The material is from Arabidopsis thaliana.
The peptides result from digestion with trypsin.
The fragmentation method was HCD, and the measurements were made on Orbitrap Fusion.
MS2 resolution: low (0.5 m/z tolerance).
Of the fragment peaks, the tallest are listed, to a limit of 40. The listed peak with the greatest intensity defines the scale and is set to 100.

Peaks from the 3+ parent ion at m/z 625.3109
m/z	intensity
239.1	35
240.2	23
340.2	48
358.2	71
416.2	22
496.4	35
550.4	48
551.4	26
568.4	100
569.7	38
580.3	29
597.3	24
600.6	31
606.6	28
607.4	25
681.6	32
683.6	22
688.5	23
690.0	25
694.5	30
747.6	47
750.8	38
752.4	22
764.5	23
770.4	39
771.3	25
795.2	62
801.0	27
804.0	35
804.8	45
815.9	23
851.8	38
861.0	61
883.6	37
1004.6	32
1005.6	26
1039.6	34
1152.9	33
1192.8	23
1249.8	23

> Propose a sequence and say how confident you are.
GPLNNWATHLSDPLHTT 0.99

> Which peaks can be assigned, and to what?
y3+ 358.2, b9++ 496.4, y5-H2O+ 550.4, y5+ 568.4, y11++ 597.3, y16+++ 606.6, y12++ 690.0, y7-H2O+ 752.4, y7+ 770.4, y7+ isotope 771.3, y14++ 804.0, y8+ 883.6, y11+ 1192.8

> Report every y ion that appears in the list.
y3, y5, y7, y8, y11, y12, y14 and y16.